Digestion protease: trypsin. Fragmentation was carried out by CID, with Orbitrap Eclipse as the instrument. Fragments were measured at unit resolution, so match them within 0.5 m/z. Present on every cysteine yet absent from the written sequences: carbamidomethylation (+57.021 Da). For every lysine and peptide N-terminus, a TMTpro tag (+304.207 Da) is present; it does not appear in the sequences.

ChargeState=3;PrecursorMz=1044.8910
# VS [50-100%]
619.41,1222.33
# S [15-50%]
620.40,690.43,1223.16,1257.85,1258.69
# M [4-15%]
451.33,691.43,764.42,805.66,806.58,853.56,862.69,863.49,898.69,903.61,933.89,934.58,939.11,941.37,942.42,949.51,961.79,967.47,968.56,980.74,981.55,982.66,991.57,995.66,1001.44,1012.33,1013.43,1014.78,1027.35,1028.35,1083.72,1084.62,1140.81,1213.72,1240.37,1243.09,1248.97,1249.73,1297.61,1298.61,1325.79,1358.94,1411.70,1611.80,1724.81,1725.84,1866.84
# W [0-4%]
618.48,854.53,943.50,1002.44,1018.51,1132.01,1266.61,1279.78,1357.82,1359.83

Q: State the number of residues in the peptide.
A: The peptide is 24 residues long.

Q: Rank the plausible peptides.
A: EECFAVGSLSQVIAADLANYAPAK (very high)

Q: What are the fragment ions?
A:
y(1)+	451.33
y(3)+	619.41
y(3)+ 13C	620.40
y(4)+	690.43
y(4)+ 13C	691.43
b(12)++	806.58
y(5)+	853.56
y(5)+ 13C	854.53
b(13)++	862.69
b(14)++	898.69
b(15)++	933.89
b(5)+	941.37
b(5)+ 13C	942.42
y(6)-H2O+	949.51
y(6)+	967.47
y(6)+ 13C	968.56
b(16)-H2O++	982.66
b(16)++	991.57
y(17)++	1018.51
b(18)++	1083.72
b(20)++	1222.33
b(21)-H2O++ or b(21)-NH3++	1248.97
y(9)-NH3+	1249.73
b(21)++	1257.85
y(9)+	1266.61
b(9)+	1297.61
b(9)+ 13C	1298.61
b(12)+	1611.80
b(13)+	1724.81
b(13)+ 13C	1725.84
b(15)+	1866.84